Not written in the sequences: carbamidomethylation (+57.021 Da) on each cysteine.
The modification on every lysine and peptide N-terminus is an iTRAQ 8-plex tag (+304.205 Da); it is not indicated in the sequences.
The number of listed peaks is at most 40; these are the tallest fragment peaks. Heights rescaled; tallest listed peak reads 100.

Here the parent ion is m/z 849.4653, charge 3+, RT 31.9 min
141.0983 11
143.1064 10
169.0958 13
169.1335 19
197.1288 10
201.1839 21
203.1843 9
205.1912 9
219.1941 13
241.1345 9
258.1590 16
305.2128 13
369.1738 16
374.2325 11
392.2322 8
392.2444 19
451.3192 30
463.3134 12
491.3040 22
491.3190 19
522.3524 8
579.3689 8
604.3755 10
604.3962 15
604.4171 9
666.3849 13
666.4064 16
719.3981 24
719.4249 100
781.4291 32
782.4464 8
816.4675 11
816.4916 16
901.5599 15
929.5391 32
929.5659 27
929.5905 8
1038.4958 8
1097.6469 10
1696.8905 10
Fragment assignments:
- 451.3192: y1
- 522.3524: y2
- 579.3689: y3
- 666.4064: y4
- 781.4291: y5
- 392.2444: b1
- 491.3190: b2
- 604.3962: b3
- 719.4249: b4
- 816.4675: b5
- 929.5659: b6
- 1097.6469: b8
- 463.3134: a2
- 901.5599: a6
- 169.0958: internal PA
- 169.1335: internal PV-CO
- 197.1288: internal PV
- 369.1738: internal PVGD
- 305.2128: tag ion
Sequence: SVIDPIPAPVGDSNVDSGAK
Estimated probability: 0.99
Formula: C97[13C]14H184N28[15N]2O37
Share of listed intensity explained: 59%
Protein match: non-specific serine/threonine protein kinase (PAK2, A0ABI7XA10)
Location: 197-216
Taxon: Felis catus
Neutral mass: 2545.374 Da

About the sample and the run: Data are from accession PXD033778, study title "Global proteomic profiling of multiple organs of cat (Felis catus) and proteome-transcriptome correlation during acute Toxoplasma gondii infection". The sample analysed here came from Felis catus. Experimental condition: time: 7 days post-infection. Protease: trypsin. The data come from TripleTOF 5600.